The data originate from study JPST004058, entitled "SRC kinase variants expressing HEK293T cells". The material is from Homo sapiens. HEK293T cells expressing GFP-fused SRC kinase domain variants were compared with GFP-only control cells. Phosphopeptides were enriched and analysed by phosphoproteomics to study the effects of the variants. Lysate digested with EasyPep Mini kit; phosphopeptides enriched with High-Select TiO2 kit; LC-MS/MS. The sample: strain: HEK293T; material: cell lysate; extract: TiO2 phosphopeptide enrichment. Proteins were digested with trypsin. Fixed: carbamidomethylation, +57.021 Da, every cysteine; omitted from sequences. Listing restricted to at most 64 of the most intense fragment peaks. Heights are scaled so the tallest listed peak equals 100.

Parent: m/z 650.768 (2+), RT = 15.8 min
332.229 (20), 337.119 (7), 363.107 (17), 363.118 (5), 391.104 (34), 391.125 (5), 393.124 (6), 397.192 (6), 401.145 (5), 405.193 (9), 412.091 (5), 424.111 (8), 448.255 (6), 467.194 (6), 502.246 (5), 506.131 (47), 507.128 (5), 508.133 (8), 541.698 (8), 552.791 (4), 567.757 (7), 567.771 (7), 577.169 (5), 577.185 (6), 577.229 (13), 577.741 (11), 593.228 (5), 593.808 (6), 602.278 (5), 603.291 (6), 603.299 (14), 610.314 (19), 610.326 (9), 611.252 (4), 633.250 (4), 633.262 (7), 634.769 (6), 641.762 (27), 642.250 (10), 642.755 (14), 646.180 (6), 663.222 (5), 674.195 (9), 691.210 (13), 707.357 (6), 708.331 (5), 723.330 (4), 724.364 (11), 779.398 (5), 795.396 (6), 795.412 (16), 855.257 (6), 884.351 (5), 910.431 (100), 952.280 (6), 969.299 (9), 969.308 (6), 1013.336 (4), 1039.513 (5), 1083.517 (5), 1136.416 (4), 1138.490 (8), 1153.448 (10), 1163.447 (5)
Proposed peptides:
- Y(ph)FS(ph)LKPEEK (confidence 0.75)
Neutral mass: 1299.521 Da
Fragment matches: 405.193 is y3; 502.246 is y4; 910.431 is y7; 391.104 is b2; 1136.416 is b8-H2O; 363.107 is a2; 641.762 is precursor-H2O^2; 642.250 is precursor-NH3^2; 642.755 is precursor-NH3^2 M+1